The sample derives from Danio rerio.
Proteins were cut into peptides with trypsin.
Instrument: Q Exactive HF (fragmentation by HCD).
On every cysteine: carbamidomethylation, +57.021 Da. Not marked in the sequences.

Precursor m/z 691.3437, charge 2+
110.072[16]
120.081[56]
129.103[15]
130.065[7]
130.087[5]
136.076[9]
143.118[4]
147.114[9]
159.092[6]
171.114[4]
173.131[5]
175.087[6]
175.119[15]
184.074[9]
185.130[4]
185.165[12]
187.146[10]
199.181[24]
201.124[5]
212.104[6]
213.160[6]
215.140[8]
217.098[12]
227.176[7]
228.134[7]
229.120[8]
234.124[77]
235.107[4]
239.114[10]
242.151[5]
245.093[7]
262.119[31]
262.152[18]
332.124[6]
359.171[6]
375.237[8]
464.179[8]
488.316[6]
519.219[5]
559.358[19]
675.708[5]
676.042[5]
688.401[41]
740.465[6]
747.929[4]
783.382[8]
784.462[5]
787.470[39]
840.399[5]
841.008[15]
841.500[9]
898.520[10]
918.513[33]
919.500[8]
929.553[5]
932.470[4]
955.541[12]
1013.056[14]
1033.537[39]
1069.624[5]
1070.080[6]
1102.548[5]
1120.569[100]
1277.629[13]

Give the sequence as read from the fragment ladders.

Precursor m/z 691.3437, charge 2+, neutral mass 1380.673 Da.

y series read C-terminus first; origin at water plus a proton (19.018):
y1 175.119: +156.101 = R
y2 262.152: +87.033 = S
y3 375.237: +113.085 = L/I
y4 488.316: +113.079 = L/I
y5 559.358: +71.042 = A
y6 688.401: +129.043 = E
y7 787.470: +99.069 = V
y8 918.513: +131.043 = M
y9 1033.537: +115.024 = D
y10 1120.569: +87.032 = S
From the end of the y ladder to the whole peptide (MH+): 261.11 = maybe F + N; order not shown

b-ion series, N-terminus onward, starting at 1.007 (a proton):
b2 262.119: +261.112 = maybe F + N; order not shown
b4 464.179: +202.060 = maybe A + M, or D + S; order not shown

These singly charged ions give only part of the sequence: (261.112 Da)SDMVEALLSR. Any L could be I.

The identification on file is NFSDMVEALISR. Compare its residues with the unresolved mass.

261.112 Da is NF, whose residues add up to 261.111.
Total: 1380.671 Da calculated, 1380.673 Da from the precursor.

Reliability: confident
Fragment ions: 120.081 (imm F); 175.119 (y1); 185.130 (int AL); 199.181 (int LI-CO); 201.124 (int IS); 217.098 (int FS-H2O); 227.176 (int LI); 229.120 (int VE); 234.124 (a2); 235.107 (int FS); 245.093 (b2-NH3); 262.119 (b2); 262.152 (y2); 332.124 (b3-NH3); 375.237 (y3); 464.179 (b4); 488.316 (y4); 559.358 (y5); 688.401 (y6); 787.470 (y7); 918.513 (y8); 1033.537 (y9); 1120.569 (y10)